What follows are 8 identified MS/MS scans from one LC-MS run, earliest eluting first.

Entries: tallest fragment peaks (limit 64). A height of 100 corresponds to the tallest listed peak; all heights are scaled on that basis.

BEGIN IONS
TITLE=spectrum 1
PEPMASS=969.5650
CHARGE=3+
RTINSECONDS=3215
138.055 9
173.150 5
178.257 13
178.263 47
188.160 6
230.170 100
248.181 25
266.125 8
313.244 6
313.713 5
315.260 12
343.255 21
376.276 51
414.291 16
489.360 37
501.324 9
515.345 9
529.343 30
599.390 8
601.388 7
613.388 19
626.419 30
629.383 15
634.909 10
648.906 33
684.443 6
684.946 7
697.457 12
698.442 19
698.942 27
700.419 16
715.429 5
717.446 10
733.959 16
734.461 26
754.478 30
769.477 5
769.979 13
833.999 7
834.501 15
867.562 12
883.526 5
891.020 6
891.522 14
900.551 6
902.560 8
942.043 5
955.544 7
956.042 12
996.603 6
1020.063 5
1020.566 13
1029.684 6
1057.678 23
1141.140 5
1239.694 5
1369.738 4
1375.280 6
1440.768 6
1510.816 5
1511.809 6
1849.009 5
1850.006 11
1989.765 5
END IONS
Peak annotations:
m/z 376.276: y1 +K[TMT6plex]
m/z 489.360: y2 +I
m/z 626.419: y3 +H
m/z 313.713: y3²⁺
m/z 697.457: y4 +A
m/z 754.478: y5 +G
m/z 867.562: y6 +I
m/z 996.603: y7 +E
m/z 1239.694: y9 +NE
m/z 1510.816: y12 +AAE
m/z 1849.009: y16
m/z 343.255: b1 +[TMT6plex]-L
m/z 414.291: b2 +A
m/z 501.324: b3 +S
m/z 629.383: b4 +Q
m/z 700.419: b5 +A
m/z 1057.678: b6 +K[TMT6plex]
m/z 529.343: b6²⁺
m/z 613.388: b8²⁺ +PA
m/z 648.906: b9²⁺ +A
m/z 698.442: b10²⁺ +V
m/z 733.959: b11²⁺ +A
m/z 769.477: b12²⁺ +A
m/z 833.999: b13²⁺ +E
m/z 891.020: b14²⁺ +N
m/z 955.544: b15²⁺ +E
m/z 1020.063: b16²⁺ +E
m/z 315.260: a1
m/z 601.388: a4
m/z 1029.684: a6
m/z 266.125: internal-GAH
m/z 230.170: intact tag
m/z 698.942: b10²⁺ 13C
m/z 734.461: b11²⁺ 13C
m/z 769.979: b12²⁺ 13C
m/z 834.501: b13²⁺ 13C
m/z 891.522: b14²⁺ 13C
m/z 956.042: b15²⁺ 13C
m/z 1020.566: b16²⁺ 13C
m/z 1511.809: y12 13C
m/z 1850.006: y16 13C
Sequence: [TMT6plex]-LASQAK[TMT6plex]PAAVAAENEEIGAHIK[TMT6plex] as its M+1 isotope (0.99)
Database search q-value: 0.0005
Protein match: Talin 1 (Tln1, A0A8C2QN44)
Organism: Cricetulus griseus
Measured neutral mass: 2905.673 Da (M+1 peak)

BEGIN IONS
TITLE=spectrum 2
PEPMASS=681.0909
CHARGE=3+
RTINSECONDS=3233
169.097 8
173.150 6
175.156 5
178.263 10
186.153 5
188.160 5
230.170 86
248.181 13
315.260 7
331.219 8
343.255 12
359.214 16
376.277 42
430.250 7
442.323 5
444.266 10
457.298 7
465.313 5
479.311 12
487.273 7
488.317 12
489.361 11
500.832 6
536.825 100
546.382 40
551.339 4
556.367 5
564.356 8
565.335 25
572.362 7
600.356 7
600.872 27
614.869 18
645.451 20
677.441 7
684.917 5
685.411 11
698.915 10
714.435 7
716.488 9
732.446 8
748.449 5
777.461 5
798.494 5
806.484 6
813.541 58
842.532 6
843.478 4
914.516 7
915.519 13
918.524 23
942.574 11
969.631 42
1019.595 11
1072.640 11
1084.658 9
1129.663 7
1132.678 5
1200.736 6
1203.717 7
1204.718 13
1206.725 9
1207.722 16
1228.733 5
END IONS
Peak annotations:
m/z 376.277: y1 +K[TMT6plex]
m/z 489.361: y2 +L
m/z 546.382: y3 +G
m/z 645.451: y4 +V
m/z 716.488: y5 +A
m/z 813.541: y6 +P
m/z 969.631: y8 +GV
m/z 1084.658: y9 +N[Deamidated]
m/z 359.214: b1 +[TMT6plex]-E
m/z 430.250: b2 +A
m/z 487.273: b3 +G
m/z 600.356: b4 +L
m/z 479.311: b5²⁺ +K[TMT6plex]
m/z 1072.640: b6 +N[Deamidated]
m/z 536.825: b6²⁺
m/z 1129.663: b7 +G
m/z 565.335: b7²⁺
m/z 1228.733: b8 +V
m/z 614.869: b8²⁺
m/z 698.915: b10²⁺ +PA
m/z 748.449: b11²⁺ +V
m/z 331.219: a1
m/z 572.362: a4
m/z 1200.736: a8
m/z 169.097: internal-PA
m/z 230.170: intact tag
Sequence: [TMT6plex]-EAGLK[TMT6plex]N[Deamidated]GVPAVGLK[TMT6plex] (0.99)
Precursor error: -2.1 ppm
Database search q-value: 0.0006
Protein match: Coatomer subunit alpha (Copa, G3H7Y0)
Organism: Cricetulus griseus
Measured neutral mass: 2040.251 Da

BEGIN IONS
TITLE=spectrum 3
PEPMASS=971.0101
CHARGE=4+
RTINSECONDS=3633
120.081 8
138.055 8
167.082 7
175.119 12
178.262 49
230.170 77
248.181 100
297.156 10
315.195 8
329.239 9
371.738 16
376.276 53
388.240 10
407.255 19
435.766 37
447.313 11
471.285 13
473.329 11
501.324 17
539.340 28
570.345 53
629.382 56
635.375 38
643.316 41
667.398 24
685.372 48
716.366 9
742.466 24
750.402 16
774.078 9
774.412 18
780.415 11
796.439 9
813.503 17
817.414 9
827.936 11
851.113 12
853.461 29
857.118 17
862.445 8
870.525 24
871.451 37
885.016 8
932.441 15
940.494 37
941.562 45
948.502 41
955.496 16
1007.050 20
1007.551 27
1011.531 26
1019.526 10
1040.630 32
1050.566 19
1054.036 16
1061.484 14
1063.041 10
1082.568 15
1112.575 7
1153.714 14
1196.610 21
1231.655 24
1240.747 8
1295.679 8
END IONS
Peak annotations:
m/z 376.276: y1 +K[TMT6plex]
m/z 447.313: y2 +A
m/z 635.375: y4 +GM
m/z 329.239: b1 +[TMT6plex]-V
m/z 570.345: b4 +SGP
m/z 685.372: b5 +D
m/z 827.936: b12²⁺
m/z 871.451: b13²⁺ +S
m/z 955.496: b15²⁺ +PA
m/z 1019.526: b16²⁺ +Q
m/z 1063.041: b17²⁺ +S
m/z 1112.575: b18²⁺ +V
m/z 862.445: b13-H2O²⁺
m/z 1054.036: b17-H2O²⁺
m/z 297.156: internal-PAQ
m/z 667.398: internal-PDPK[TMT6plex]
m/z 230.170: intact tag
Sequence: [TMT6plex]-VSGPDPK[TMT6plex]PGSNC[Carbamidomethyl]SPAQSVLSQVPSVPTNGMAK[TMT6plex] (0.90)
Precursor error: -8.2 ppm
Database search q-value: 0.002
Protein match: Ubiquitin-like modifier-activating enzyme 1 (Uba1, G3IBG3)
Organism: Cricetulus griseus
Measured neutral mass: 3880.011 Da

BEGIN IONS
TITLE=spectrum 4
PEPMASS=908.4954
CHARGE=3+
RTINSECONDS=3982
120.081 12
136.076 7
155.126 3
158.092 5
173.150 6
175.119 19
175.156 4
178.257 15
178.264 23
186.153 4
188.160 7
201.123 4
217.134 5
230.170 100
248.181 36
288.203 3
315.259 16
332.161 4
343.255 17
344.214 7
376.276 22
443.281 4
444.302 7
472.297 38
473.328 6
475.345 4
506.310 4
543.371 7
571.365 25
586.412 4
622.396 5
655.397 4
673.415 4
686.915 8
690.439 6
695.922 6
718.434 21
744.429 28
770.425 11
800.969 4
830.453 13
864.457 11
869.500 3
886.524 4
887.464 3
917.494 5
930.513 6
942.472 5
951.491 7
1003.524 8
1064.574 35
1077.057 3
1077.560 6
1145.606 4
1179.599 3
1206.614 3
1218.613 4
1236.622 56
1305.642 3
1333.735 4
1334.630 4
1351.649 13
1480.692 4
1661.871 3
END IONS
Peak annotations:
m/z 175.119: y1 +R
m/z 288.203: y2 +L
m/z 864.457: y8
m/z 951.491: y9 +S
m/z 1064.574: y10 +L
m/z 1179.599: y11 +D
m/z 1236.622: y12 +G
m/z 1351.649: y13 +N[Deamidated]
m/z 1480.692: y14 +E
m/z 1003.524: y17²⁺ +PAK[TMT6plex]
m/z 1077.057: y18²⁺ +F
m/z 343.255: b1 +[TMT6plex]-I
m/z 472.297: b2 +E
m/z 571.365: b3 +V
m/z 718.434: b4 +F
m/z 886.524: b6 +PA
m/z 622.396: b7²⁺ +K[TMT6plex]
m/z 686.915: b8²⁺ +E
m/z 744.429: b9²⁺ +N[Deamidated]
m/z 830.453: b11²⁺ +GD
m/z 930.513: b13²⁺ +LS
m/z 158.092: y1-NH3
m/z 1218.613: y12-H2O
m/z 1334.630: y13-NH3
m/z 315.259: a1
m/z 444.302: a2
m/z 543.371: a3
m/z 690.439: a4
m/z 201.123: internal-LS
m/z 332.161: internal-SPF
m/z 655.397: internal-PAK[TMT6plex]E
m/z 770.425: internal-PAK[TMT6plex]EN[Deamidated]
m/z 120.081: imm F
m/z 230.170: intact tag
m/z 1077.560: y18²⁺ 13C
Sequence: [TMT6plex]-IEVFPAK[TMT6plex]EN[Deamidated]GDLSPFSGTSLR (0.99)
Precursor error: +2.2 ppm
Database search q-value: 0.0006
Measured neutral mass: 2722.464 Da

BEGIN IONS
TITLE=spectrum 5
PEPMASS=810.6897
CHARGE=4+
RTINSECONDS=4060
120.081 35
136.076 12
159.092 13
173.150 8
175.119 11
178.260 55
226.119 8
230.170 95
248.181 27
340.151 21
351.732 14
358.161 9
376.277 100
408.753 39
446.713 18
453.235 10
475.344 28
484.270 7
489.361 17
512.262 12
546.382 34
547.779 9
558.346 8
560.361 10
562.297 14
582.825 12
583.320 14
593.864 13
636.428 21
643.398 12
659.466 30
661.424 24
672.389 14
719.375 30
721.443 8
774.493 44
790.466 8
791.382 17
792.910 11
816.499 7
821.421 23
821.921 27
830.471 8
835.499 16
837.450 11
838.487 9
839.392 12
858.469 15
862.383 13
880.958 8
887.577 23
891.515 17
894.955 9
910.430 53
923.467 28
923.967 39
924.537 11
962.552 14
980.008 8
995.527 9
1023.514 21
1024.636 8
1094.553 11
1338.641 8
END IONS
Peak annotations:
m/z 376.277: y1 +K[TMT6plex]
m/z 489.361: y2 +I
m/z 546.382: y3 +G
m/z 659.466: y4 +L
m/z 774.493: y5 +D
m/z 887.577: y6 +I
m/z 1024.636: y7 +H
m/z 351.732: b2²⁺ +[TMT6plex]-K[TMT6plex]N[Deamidated]
m/z 816.499: b3 +N
m/z 408.753: b3²⁺
m/z 583.320: b6²⁺ +FSD
m/z 719.375: b9²⁺ +TGN
m/z 792.910: b10²⁺ +F
m/z 821.421: b11²⁺ +G
m/z 894.955: b12²⁺ +F
m/z 923.467: b13²⁺ +G
m/z 980.008: b14²⁺ +I
m/z 120.081: imm F
m/z 230.170: intact tag
m/z 821.921: b11²⁺ 13C
m/z 923.967: b13²⁺ 13C
Sequence: [TMT6plex]-K[TMT6plex]N[Deamidated]NFSDTGNFGFGIQEHIDLGIK[TMT6plex] (0.85); alternatively [TMT6plex]-K[TMT6plex]NN[Deamidated]FSDTGNFGFGIQEHIDLGIK[TMT6plex] (0.15)
The doubt is over which residue is modified.
Precursor error: +2.0 ppm
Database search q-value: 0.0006
Protein match: Elongin-A (Rpl11, A0A8C2MP66)
Organism: Cricetulus griseus
Measured neutral mass: 3238.730 Da

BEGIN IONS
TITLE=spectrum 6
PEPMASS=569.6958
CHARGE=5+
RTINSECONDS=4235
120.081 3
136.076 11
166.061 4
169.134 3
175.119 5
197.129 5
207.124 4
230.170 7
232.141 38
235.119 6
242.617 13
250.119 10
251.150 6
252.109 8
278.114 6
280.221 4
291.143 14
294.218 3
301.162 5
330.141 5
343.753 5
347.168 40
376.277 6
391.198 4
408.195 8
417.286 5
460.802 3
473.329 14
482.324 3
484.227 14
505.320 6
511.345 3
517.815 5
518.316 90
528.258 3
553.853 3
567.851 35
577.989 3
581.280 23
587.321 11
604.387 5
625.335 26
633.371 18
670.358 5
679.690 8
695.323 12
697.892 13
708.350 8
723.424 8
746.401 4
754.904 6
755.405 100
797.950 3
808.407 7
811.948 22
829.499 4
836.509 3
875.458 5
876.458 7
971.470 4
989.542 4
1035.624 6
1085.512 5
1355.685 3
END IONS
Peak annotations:
m/z 175.119: y1 +R
m/z 232.141: y2 +G
m/z 347.168: y3 +N[Deamidated]
m/z 484.227: y4 +H
m/z 242.617: y4²⁺
m/z 581.280: y5 +P
m/z 291.143: y5²⁺
m/z 695.323: y6 +N
m/z 808.407: y7 +I
m/z 971.470: y8 +Y
m/z 1085.512: y9 +N
m/z 408.195: y10³⁺ +H
m/z 294.218: b1²⁺ +[TMT6plex]-K[TMT6plex]
m/z 343.753: b2²⁺ +V
m/z 417.286: b3²⁺ +F
m/z 460.802: b4²⁺ +S
m/z 1035.624: b5 +D
m/z 518.316: b5²⁺
m/z 567.851: b6²⁺ +V
m/z 633.371: b7²⁺ +M
m/z 697.892: b8²⁺ +E
m/z 755.405: b9²⁺ +D
m/z 811.948: b10²⁺ +L
m/z 587.321: b11³⁺ +H
m/z 625.335: b12³⁺ +N
m/z 679.690: b13³⁺ +Y
m/z 330.141: y3-NH3
m/z 746.401: b9-H2O²⁺
m/z 207.124: internal-PH-CO
m/z 235.119: internal-PH
m/z 250.119: internal-NY-CO
m/z 251.150: internal-LH
m/z 252.109: internal-HN
m/z 278.114: internal-NY
m/z 391.198: internal-NYI
m/z 528.258: internal-LHNY
m/z 120.081: imm F
m/z 136.076: imm Y
m/z 230.170: intact tag
Sequence: [TMT6plex]-K[TMT6plex]VFSDVMEDLHNYINPHN[Deamidated]GR (0.99)
Precursor error: -0.1 ppm
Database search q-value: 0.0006
Measured neutral mass: 2843.443 Da

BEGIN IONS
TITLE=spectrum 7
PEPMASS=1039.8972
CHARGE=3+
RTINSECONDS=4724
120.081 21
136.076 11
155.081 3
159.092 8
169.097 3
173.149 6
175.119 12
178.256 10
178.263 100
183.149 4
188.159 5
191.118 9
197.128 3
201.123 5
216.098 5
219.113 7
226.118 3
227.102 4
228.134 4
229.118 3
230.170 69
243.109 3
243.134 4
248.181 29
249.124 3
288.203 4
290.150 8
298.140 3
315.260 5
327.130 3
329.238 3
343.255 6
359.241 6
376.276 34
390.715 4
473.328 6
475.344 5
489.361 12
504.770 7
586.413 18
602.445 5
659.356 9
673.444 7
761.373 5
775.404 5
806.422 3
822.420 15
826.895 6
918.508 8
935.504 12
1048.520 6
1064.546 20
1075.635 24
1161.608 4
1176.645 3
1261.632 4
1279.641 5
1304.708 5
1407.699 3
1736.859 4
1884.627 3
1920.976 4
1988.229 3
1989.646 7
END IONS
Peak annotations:
m/z 376.276: y1 +K[TMT6plex]
m/z 489.361: y2 +L
m/z 586.413: y3 +P
m/z 673.444: y4 +S
m/z 1075.635: y8
m/z 659.356: b4
m/z 822.420: b5 +Y
m/z 935.504: b6 +L
m/z 1064.546: b7 +E
m/z 1279.641: b9 +SQ
m/z 1407.699: b10 +Q
m/z 1261.632: b9-H2O
m/z 120.081: imm F
m/z 136.076: imm Y
m/z 230.170: intact tag
Sequence: [TMT6plex]-ESVNYLESQQNM[Oxidation]FLIPASFSPLK[TMT6plex] as its M+1 isotope (0.90)
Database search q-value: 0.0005
Measured neutral mass: 3116.670 Da (M+1 peak)

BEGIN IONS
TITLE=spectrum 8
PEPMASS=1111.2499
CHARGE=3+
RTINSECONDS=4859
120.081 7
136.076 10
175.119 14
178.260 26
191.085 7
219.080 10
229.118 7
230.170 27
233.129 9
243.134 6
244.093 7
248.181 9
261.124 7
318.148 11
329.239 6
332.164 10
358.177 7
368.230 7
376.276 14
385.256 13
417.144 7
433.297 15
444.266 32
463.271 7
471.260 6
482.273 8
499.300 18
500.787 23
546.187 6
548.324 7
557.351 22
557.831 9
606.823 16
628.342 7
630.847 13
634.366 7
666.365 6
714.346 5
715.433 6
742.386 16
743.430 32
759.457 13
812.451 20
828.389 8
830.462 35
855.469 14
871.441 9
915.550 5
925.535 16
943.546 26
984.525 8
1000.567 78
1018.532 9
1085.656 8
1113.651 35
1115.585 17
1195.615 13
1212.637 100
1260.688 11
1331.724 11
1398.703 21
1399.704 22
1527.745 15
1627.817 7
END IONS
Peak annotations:
m/z 175.119: y1 +R
m/z 385.256: y3 +PL
m/z 499.300: y4 +N
m/z 628.342: y5 +E
m/z 742.386: y6 +N
m/z 855.469: y7 +L
m/z 1018.532: y8 +Y
m/z 1115.585: y9 +P
m/z 1212.637: y10 +P
m/z 606.823: y10²⁺
m/z 1398.703: y12 +GE
m/z 1527.745: y13 +E
m/z 329.239: b1 +[TMT6plex]-V
m/z 444.266: b2 +D
m/z 557.351: b3 +I
m/z 743.430: b4 +W
m/z 830.462: b5 +S
m/z 943.546: b6 +L
m/z 1000.567: b7 +G
m/z 1113.651: b8 +I
m/z 1260.688: b9 +M[Oxidation]
m/z 1331.724: b10 +A
m/z 368.230: y3-NH3
m/z 482.273: y4-NH3
m/z 1195.615: y10-NH3
m/z 812.451: b5-H2O
m/z 925.535: b6-H2O
m/z 715.433: a4
m/z 915.550: a6
m/z 1085.656: a8
m/z 191.085: internal-M[Oxidation]A-CO
m/z 219.080: internal-M[Oxidation]A
m/z 229.118: internal-DI
m/z 233.129: internal-PY-CO
m/z 243.134: internal-IE
m/z 244.093: internal-NE
m/z 261.124: internal-PY
m/z 318.148: internal-GIM[Oxidation]
m/z 332.164: internal-IM[Oxidation]A
m/z 358.177: internal-PPY
m/z 471.260: internal-PPYL
m/z 714.346: internal-PPYLNE
m/z 136.076: imm Y
m/z 230.170: intact tag
m/z 1399.704: y12 13C
Sequence: [TMT6plex]-VDIWSLGIM[Oxidation]AIEMVEGEPPYLNENPLR as its M+1 isotope (0.90)
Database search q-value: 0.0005
Measured neutral mass: 3330.728 Da (M+1 peak)

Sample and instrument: Species: Cricetulus griseus. Sample conditions: tmt channels: CHO-K1-IgG cells, CHL-YN-IgG cells, lung tissue (triplicates); fraction: 12. Proteins were proteolysed with trypsin. How were the spectra acquired? On Orbitrap Fusion Lumos, using HCD.